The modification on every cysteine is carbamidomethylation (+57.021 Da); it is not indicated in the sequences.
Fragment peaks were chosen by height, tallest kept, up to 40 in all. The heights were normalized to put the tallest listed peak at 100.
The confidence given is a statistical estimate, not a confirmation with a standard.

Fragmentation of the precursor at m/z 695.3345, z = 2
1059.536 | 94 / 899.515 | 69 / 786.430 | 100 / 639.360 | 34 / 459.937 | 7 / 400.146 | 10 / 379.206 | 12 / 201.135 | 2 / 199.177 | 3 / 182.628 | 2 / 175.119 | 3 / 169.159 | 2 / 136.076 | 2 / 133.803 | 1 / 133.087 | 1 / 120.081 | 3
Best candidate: DSQCIFLFGFR (99%)
Precursor error: -0.2 ppm; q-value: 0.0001
Assignments: imm. F at 120.081, y1 at 175.119, y3 at 379.206, y5 at 639.360, y6 at 786.430, y7 at 899.515, y8 at 1059.536

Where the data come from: Sampled organism(s): Chlamydomonas reinhardtii. Sample conditions: material: cells, membrane-enriched pellet; treatment: control (UV-B blocked); time: 16 h; medium: High Salt Medium. Peptides were produced with trypsin as the protease. The instrument was Q Exactive HF.